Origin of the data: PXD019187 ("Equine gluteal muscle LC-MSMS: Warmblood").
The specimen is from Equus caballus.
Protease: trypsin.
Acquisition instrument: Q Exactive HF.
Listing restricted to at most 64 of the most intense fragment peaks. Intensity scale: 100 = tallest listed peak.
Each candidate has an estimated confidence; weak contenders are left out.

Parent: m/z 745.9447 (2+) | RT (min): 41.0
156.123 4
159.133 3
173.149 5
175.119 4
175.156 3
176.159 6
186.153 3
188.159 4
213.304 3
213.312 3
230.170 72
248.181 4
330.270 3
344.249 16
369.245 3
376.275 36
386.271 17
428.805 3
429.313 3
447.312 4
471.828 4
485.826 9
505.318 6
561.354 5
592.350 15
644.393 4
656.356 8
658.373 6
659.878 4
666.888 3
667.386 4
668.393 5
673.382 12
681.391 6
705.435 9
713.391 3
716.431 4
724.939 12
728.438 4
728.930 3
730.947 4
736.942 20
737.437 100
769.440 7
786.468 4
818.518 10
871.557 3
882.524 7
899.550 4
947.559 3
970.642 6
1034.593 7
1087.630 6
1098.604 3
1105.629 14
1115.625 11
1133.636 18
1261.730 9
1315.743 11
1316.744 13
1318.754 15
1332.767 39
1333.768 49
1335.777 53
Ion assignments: 230.17 = tag ion, 376.28 = y1, 386.27 = b1, 429.31 = a2, 505.32 = y2, 592.35 = y3, 656.36 = b4-NH3, 673.38 = b4, 705.44 = y4, 736.94 = prec-H2O(2+), 737.44 = prec-NH3(2+), 769.44 = b5-NH3, 786.47 = b5, 818.52 = y5, 871.56 = a6, 882.52 = b6-NH3, 899.55 = b6, 947.56 = y6, 1034.59 = y7, 1087.63 = a8, 1098.60 = b8-NH3, 1105.63 = y8, 1115.63 = b8
Top candidate: [TMT6plex]-RASEIISEK[TMT6plex]
Assignment confidence: 0.99
Modified residues: a TMT 6/10/11-plex tag on the N-terminus and a TMT 6/10/11-plex tag on K9 | Monoisotopic mass: 1489.8870 Da | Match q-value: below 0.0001 | Species: Equus caballus | Precursor neutral mass: 1489.875 Da